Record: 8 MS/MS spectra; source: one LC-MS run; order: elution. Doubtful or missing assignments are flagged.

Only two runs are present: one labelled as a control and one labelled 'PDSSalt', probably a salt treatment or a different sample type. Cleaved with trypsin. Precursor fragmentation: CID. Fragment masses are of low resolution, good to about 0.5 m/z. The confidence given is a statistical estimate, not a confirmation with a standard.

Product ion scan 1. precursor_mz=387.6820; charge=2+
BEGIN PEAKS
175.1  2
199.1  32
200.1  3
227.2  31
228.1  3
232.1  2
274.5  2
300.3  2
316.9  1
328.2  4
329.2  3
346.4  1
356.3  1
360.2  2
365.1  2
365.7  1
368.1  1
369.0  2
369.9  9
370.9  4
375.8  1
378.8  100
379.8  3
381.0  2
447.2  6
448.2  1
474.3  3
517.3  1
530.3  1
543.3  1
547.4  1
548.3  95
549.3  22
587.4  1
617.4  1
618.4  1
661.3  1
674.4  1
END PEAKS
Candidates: none found

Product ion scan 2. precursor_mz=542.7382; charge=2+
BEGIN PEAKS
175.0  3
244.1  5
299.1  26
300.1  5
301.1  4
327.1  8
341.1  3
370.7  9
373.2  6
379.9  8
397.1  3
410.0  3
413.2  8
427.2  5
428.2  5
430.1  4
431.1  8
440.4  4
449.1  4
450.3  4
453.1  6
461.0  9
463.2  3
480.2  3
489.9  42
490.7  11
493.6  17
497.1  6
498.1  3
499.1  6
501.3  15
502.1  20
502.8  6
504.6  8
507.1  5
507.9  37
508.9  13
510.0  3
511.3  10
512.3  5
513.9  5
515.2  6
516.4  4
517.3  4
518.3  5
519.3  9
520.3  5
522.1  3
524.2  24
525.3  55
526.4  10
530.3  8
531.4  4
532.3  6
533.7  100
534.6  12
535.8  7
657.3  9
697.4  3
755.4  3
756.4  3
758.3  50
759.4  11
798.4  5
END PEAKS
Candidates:
* YYTDETHR	0.55
Peak labels: {"175.0": "y1", "413.2": "y3", "657.3": "y5", "758.3": "y6", "327.1": "b2", "428.2": "b3", "524.2": "y4-H2O", "370.7": "y6-H2O^2", "755.4": "b6-H2O", "299.1": "a2", "525.3": "b4-H2O or y4-NH3", "533.7": "prec-H2O^2", "759.4": "y6 iso1"}

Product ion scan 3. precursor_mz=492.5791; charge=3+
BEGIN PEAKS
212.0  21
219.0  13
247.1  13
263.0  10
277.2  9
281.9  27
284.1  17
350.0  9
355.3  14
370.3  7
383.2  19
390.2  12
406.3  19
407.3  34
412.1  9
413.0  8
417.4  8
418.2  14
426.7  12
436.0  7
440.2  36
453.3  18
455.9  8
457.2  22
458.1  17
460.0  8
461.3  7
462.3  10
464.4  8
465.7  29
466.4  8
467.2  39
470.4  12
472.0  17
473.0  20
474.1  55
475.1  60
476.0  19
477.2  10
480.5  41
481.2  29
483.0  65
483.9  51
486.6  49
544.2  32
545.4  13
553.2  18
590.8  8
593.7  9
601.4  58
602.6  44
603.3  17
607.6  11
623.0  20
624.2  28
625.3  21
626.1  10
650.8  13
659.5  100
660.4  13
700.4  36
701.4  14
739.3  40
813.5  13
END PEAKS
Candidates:
* GTLNDHTLAYQSR	0.80
Peak labels: {"390.2": "y3", "553.2": "y4", "624.2": "y5", "602.6": "y10^2", "659.5": "y11^2", "440.2": "y11^3", "739.3": "b7", "370.3": "b7^2", "426.7": "b8^2", "462.3": "b9^2", "544.2": "b10^2", "486.6": "prec-H2O^3"}

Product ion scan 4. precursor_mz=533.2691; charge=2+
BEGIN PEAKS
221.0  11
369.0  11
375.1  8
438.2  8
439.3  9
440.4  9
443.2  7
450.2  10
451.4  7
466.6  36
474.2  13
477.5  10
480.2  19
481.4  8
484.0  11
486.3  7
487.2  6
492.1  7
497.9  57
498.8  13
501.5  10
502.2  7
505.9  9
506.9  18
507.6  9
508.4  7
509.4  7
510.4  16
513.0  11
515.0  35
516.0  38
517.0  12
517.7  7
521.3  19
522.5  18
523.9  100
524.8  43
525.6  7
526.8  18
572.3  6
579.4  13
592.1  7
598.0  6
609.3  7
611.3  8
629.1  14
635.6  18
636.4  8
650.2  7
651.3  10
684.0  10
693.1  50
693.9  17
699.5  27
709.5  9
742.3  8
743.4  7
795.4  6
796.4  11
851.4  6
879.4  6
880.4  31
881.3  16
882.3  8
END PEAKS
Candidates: none found

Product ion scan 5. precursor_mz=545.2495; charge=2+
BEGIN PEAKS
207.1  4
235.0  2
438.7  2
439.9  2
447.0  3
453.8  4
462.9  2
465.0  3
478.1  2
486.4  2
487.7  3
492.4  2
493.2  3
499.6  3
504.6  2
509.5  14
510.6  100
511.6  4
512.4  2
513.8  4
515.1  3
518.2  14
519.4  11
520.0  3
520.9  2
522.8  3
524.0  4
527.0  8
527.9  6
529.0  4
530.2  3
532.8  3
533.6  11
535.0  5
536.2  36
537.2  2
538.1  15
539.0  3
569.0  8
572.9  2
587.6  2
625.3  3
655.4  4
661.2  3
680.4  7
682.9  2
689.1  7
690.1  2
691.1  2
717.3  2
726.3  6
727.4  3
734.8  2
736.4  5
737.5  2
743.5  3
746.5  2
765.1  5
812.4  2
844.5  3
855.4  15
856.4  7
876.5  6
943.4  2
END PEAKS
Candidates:
* AYETFEAMK	0.90
Molecular formula: C49H72N10O16S
Peak labels: {"625.3": "y5", "726.3": "y6", "855.4": "y7", "509.5": "y8^2", "235.0": "b2", "812.4": "b7", "943.4": "b8", "207.1": "a2", "536.2": "prec-H2O^2", "727.4": "y6 iso1", "856.4": "y7 iso1"}

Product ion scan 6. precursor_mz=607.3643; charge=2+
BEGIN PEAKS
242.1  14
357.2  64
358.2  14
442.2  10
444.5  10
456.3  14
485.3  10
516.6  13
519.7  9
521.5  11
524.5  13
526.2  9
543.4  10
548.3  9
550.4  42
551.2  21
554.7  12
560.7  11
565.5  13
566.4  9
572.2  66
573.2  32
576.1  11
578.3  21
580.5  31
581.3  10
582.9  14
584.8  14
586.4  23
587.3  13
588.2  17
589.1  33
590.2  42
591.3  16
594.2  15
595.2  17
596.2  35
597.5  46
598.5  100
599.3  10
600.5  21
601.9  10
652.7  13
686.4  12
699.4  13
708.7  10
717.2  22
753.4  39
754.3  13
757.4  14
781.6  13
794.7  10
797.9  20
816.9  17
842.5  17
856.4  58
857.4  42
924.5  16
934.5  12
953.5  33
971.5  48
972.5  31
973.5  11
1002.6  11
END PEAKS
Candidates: no reliable match

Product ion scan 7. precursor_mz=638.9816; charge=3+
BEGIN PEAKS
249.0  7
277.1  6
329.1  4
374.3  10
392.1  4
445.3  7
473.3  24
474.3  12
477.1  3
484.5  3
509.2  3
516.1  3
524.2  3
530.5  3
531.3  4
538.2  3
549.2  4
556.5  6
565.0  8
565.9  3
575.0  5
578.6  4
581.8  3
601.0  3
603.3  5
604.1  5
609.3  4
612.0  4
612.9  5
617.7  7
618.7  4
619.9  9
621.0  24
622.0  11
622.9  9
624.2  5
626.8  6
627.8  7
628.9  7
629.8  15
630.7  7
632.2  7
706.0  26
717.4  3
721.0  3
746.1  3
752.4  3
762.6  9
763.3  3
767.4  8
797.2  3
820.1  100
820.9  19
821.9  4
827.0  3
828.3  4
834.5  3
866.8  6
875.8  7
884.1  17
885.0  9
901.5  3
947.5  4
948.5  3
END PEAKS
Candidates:
* FEDIFDVDHFINYLK	0.95
Molecular formula: C92H127N19O26
Peak labels: {"706.0": "y11^2", "762.6": "y12^2", "820.1": "y13^2", "277.1": "b2", "392.1": "b3", "767.4": "b6", "374.3": "b3-H2O"}

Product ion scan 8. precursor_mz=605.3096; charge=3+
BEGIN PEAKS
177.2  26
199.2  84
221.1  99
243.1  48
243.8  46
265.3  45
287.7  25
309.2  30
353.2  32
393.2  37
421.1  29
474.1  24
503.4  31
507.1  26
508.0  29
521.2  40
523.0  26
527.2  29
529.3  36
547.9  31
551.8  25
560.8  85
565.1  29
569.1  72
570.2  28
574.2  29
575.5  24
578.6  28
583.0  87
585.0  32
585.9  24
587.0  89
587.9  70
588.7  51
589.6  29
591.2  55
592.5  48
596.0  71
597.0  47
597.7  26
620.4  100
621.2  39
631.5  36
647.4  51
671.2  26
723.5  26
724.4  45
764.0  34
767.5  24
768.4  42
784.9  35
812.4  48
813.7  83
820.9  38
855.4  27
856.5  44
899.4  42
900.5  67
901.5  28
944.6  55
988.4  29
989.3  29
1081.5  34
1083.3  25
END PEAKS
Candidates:
* STVTYIDDWIVQFAR	0.90
Molecular formula: C84H124N20O25
Peak labels: {"393.2": "y3", "521.2": "y4", "620.4": "y5", "575.5": "y9^2", "764.0": "y12^2", "813.7": "y13^2", "1081.5": "b9", "597.7": "b10^2", "647.4": "b11^2", "784.9": "b13^2", "820.9": "b14^2", "503.4": "y4-H2O", "621.2": "y5 iso1"}